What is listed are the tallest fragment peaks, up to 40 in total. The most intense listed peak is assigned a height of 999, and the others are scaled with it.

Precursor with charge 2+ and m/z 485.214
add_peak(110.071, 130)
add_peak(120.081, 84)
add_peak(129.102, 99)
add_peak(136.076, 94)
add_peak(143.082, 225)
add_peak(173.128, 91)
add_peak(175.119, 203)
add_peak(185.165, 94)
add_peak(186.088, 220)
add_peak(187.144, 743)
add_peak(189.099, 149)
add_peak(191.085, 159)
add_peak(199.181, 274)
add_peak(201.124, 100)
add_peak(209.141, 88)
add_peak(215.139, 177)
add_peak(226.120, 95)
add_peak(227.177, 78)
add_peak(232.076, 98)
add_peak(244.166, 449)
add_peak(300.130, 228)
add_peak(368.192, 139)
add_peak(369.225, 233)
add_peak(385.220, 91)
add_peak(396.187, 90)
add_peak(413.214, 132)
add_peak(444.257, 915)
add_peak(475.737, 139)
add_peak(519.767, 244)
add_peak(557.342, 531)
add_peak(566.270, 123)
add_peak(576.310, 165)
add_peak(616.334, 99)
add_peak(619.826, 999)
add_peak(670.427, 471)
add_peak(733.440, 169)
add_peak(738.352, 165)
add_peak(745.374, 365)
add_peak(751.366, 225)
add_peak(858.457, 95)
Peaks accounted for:
ion	m/z
imm. F	120.081
y1-H2O+	129.102
b2+	232.076
y2+	244.166
y6+	738.352
Leading candidate: AC(cam)FTMDPK
Conf.: high, 90%
Modified residues: carbamidomethylation on C2; Calculated mass: 968.4096 Da; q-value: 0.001; Source protein: Valine--tRNA ligase (Vars1, Q9Z1Q9); Taxon: Mus musculus; Precursor neutral mass: 968.413 Da; Order not fixed by the main ion series: A1-C2, F3-D6, P7-K8

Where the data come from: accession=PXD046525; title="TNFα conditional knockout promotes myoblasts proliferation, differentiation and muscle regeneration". Taxonomy: Mus musculus. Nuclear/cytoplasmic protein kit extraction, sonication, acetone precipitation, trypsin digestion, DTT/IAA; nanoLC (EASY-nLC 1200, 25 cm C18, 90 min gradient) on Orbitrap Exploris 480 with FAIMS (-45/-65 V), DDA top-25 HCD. Conditions of this sample: material: primary myoblasts; genotype: floxed control (Tnf flox); time: 2 days differentiation; extract: nuclear protein fraction. Digestion enzyme: trypsin. The measurements used Orbitrap Exploris 480 as the mass spectrometer and HCD for fragmentation.